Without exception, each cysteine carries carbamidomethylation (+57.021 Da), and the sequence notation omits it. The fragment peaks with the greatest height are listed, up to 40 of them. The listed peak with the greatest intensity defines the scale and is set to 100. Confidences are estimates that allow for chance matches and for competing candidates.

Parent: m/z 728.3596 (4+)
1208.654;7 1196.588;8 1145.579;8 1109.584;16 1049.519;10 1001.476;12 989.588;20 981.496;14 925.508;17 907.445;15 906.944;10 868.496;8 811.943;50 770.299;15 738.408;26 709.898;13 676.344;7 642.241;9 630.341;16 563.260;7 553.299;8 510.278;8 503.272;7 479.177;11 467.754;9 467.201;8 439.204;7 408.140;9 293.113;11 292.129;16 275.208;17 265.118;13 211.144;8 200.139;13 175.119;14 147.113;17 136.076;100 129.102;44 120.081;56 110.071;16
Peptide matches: {"YEDAYQYQNIFGPLVKLEADYDKK": 0.99}
Monoisotopic mass: 2909.4123 Da; Mass error: -1.0 ppm; Bonds covered: 15 of 23; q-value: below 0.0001; Protein: Regulator of nonsense transcripts 1 (UPF1, Q92900); Measured neutral mass: 2909.409 Da; Residues whose order the peaks leave open: Y1-E2, Y7-Q8, N9-I10, P13-L14, L17-D20, Y21-D22
Assigned peaks: y1 (147.11), y2 (275.21), y4 (553.30), y8 (981.50), y9 (1109.58), y10 (1208.65), y12(2+) (709.90), y13(2+) (738.41), y14(2+) (811.94), y16(2+) (925.51), b2 (293.11), b3 (408.14), b4 (479.18), b5 (642.24), b6 (770.30), y1-H2O (129.10), a2 (265.12), int. PL (211.14), int. YQ (292.13), imm. F (120.08), imm. Y (136.08)

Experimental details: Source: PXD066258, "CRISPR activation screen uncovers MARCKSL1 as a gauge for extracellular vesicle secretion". The biological source of the sample is Homo sapiens. Digested with trypsin. Precursor fragmentation: HCD.